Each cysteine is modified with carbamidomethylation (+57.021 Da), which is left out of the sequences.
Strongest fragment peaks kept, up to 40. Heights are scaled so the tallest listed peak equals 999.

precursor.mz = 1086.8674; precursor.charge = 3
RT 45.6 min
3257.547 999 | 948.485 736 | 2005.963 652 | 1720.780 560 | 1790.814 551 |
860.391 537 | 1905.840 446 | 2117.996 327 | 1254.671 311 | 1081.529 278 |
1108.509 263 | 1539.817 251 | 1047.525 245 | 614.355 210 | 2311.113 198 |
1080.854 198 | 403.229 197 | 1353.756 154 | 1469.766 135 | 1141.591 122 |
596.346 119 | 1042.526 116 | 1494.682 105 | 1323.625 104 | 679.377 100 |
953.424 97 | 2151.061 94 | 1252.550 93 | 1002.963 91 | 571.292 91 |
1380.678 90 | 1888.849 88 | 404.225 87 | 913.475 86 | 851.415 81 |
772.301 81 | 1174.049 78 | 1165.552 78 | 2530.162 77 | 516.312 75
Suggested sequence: QTGTIINGQEVLVDAPQNQSGCPGDYLDLR
How sure: 0.99
Runners-up: n/a
Precursor mass error: +5.6 ppm
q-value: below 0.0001
Taxon: Flavobacterium johnsoniae
Order not shown by the fragments: Q1-I6, N7-Q9, P16-Q17, N18-Q19, G24-D25, D28-R30
Peak labels:
403.229	y3
516.312	y4
596.346	b6-18
614.355	b6
679.377	y5
851.415	y7
860.391	y15^2
913.475	b9
948.485	y8
953.424	y17^2
1002.963	y18^2
1042.526	b10
1080.854	precursor-18^3
1108.509	y9
1141.591	b11
1165.552	y10
1252.550	y11
1254.671	b12
1353.756	b13
1494.682	y13
1539.817	b15
1790.814	y16
1888.849	y17-17
1905.840	y17
2117.996	y19
2151.061	b21
2311.113	b22

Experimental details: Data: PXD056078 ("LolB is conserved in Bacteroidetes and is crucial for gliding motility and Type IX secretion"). Source organism: Flavobacterium johnsoniae. The peptides result from digestion with trypsin. Tandem mass spectra were obtained on timsTOF Pro.